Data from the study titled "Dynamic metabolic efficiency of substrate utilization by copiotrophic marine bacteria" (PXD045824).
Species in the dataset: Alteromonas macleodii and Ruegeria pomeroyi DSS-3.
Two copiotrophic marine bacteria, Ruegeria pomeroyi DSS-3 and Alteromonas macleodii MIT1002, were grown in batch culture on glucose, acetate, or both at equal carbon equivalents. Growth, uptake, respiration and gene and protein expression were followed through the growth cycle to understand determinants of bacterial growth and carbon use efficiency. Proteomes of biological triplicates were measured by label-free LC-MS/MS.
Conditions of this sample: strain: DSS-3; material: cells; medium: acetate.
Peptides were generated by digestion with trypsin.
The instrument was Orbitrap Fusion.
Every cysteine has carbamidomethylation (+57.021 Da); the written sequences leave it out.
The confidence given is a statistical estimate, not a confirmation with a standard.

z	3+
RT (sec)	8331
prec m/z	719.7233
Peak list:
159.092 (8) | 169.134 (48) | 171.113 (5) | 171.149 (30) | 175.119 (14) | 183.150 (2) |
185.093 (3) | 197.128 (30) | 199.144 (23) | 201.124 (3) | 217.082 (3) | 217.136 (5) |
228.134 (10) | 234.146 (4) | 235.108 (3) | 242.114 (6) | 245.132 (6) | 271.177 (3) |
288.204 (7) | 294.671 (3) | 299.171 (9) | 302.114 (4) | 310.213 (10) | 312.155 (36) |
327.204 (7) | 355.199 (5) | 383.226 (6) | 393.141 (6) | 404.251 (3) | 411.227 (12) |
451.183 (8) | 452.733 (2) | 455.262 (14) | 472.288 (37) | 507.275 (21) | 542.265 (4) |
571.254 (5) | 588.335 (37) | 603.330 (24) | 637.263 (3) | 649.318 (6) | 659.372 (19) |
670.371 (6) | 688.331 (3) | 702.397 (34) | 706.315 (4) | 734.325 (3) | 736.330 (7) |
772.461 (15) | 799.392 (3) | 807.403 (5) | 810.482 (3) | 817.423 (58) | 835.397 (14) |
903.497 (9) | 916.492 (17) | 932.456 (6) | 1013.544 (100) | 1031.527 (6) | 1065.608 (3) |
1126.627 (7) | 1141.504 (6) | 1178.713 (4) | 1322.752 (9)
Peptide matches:
1) VVFSTDWPVIPVDVMPSLR | 0.45
2) VVFSTDWPVIPVDVMPSIR | 0.45
Precursor neutral mass: 2156.148 Da
Labelled peaks (best match): immonium W (159.092), internal PV-CO (169.134), a2 (171.149), y1 (175.119), internal PS (185.093), internal PV (197.128), b2 (199.144), internal SL (201.124), internal TD (217.082), y4-NH3++ (228.134), internal FS (235.108), y2-NH3 (271.177), y2 (288.204), internal DW (302.114), internal PVI (310.213), internal PVD (312.155), internal PVDV (411.227), internal FSTD (451.183), y4-NH3 (455.262), y4 (472.288), y9++ (507.275), internal PVDVM (542.265), y5 (603.330), b6 (649.318), y6 (702.397), a7 (807.403), y7 (817.423), b7 (835.397), y8 (916.492), b8 (932.456), y9 (1013.544), b9 (1031.527), y10 (1126.627), y12 (1322.752)
Further peaks fit a co-eluting peptide: LNAFTAMYNDLMLAPSGLSK, charge 3, m/z 719.69; its peaks: y2 (234.146), b3 (299.171), y4 (404.251), y6 (588.335), y7 (659.372), y8 (772.461), y9 (903.497), b10 (1141.504)